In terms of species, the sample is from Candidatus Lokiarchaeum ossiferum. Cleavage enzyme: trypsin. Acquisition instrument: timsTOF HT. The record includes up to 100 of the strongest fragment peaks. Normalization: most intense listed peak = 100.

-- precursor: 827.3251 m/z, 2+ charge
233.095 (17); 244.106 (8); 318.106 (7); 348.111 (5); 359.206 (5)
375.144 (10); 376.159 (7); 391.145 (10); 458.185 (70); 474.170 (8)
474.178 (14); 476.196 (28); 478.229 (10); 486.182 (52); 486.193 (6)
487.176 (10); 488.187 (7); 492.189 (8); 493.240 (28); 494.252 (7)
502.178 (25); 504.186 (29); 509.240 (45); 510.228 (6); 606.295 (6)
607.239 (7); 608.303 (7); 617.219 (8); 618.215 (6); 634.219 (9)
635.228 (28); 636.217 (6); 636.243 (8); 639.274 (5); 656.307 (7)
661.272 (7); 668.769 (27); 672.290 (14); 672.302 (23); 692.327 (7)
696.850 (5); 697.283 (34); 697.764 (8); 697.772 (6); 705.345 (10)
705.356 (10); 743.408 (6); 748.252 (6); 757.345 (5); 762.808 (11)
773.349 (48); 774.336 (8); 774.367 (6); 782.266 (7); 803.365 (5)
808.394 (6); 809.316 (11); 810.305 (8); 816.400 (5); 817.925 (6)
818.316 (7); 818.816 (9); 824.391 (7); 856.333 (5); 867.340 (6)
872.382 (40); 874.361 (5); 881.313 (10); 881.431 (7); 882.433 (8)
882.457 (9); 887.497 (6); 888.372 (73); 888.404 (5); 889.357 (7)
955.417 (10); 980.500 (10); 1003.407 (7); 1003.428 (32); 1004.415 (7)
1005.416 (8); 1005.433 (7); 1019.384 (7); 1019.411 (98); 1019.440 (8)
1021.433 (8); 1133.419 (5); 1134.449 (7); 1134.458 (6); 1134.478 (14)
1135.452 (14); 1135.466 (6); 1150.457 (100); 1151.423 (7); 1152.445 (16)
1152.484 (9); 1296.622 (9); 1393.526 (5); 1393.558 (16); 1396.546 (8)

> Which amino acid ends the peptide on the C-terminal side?
Lysine, K.

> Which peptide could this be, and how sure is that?
EMGWMMDTYSM[Oxidation]QK
How sure: 98%
Other possibilities: none found

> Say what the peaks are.
a2+ (233.10); internal-GW (244.11); b3+ (318.11); a4+ (476.20); b4-H2O+ (486.18); b4+ (504.19); y4+ (509.24); a5+ (607.24); y5-CH4SO+ (608.30); b5-H2O+ (617.22); b5+ (635.23); y10++ (668.77); y5+ (672.30); y11++ (697.28); b6-H2O+ (748.25); y12++ (762.81); y6+ (773.35); precursor-H2O++ (818.32); precursor-NH3++ (818.82); b7+ (881.31); y7+ (888.37); y8-CH4SO+ (955.42); y8+ (1019.41); y9-NH3+ (1133.42); y9+ (1150.46); y11+ (1393.56)

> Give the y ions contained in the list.
y4, y5, y6, y7, y8, y9, y10, y11 and y12.

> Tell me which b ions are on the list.
b3, b4, b5 and b7.

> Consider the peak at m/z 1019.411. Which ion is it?
The peak at m/z 1019.411 is y8+: the last 8 residues (MDTYSMQK), charge 1+.